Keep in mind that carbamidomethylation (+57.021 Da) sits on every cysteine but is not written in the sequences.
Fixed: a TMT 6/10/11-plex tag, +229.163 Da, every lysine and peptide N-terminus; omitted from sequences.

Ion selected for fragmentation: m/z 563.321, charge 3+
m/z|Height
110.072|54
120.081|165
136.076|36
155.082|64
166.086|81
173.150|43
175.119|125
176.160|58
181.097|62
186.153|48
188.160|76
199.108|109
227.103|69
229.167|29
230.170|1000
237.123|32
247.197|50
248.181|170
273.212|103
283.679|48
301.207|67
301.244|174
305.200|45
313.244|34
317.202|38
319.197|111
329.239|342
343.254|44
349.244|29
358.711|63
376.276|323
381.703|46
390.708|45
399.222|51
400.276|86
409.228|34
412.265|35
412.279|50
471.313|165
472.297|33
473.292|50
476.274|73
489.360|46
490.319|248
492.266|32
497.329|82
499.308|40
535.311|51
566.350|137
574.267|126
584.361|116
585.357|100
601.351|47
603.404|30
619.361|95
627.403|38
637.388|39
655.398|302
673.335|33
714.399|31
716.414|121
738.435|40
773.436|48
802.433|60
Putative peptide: VPASAM[+15.9949]LGPENK - confident
Modified residues: oxidation on M6; Formula: C68[13C]8H128N16[15N]2O22S; Share of listed intensity explained: 53%; Bonds covered: 10 of 11; Order not shown by the fragments: P2-A3
Peak labels: 376.276 [y1], 490.319 [y2], 619.361 [y3], 716.414 [y4], 358.711 [y4(2+)], 773.436 [y5], 329.239 [b1], 497.329 [b3], 584.361 [b4], 655.398 [b5], 802.433 [b6], 473.292 [y2-NH3], 601.351 [y3-H2O], 566.350 [b4-H2O], 637.388 [b5-H2O], 738.435 [b6-CH4SO], 301.244 [a1], 627.403 [a5], 230.170 [intact tag]

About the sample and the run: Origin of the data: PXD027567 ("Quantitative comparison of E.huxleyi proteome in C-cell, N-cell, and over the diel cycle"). The biological material was derived from Emiliania huxleyi. Cells sonicated in SDS buffer, FASP/on-filter tryptic digest, TMT labelling, C18 desalting; nanoLC (EASY-nLC 1000, C18, 4 h gradient) on Q Exactive HF. Cleavage enzyme: trypsin. Spectra were acquired by HCD fragmentation; the instrument was Q Exactive HF.